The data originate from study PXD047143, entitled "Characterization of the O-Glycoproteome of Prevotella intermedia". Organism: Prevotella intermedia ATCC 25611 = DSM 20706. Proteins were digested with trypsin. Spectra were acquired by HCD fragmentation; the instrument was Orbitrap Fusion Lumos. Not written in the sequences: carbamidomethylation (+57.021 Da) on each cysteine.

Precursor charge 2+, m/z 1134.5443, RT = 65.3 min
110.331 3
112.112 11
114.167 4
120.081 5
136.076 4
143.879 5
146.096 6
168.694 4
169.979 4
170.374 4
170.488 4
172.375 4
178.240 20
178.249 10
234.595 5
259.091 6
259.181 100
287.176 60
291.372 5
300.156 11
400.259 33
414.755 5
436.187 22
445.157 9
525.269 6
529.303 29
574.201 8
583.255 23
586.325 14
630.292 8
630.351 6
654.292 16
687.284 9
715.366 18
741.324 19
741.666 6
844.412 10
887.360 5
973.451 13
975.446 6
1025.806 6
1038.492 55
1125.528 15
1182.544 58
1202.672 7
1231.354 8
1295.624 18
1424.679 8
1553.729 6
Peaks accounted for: y(3) (436.187); y(4) (583.255); y(5) (654.292); y(6) (741.324); y(9) (1038.492); y(10) (1125.528); y(11) (1182.544); y(12) (1295.624); y(13) (1424.679); y(14) (1553.729); b(2) (287.176); b(3) (400.259); b(4) (529.303); b(5) (586.325); b(6) (715.366); b(7) (844.412); b(8) (973.451); a(1) (146.096); a(2) (259.181); int. EE (259.091); int. LEG (300.156); int. EGEE (445.157); imm(F) (120.081)
Peptide call: (+26)-FILEGEEEIGSPSLSAFCEK
Reliability: 90%
Modified residues: an acetaldehyde adduct on the N-terminus
Precursor error: +3.2 ppm
Share of listed intensity explained: 77%
Backbone bonds with an ion: 14 of 19
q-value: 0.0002
Precursor neutral mass: 2267.074 Da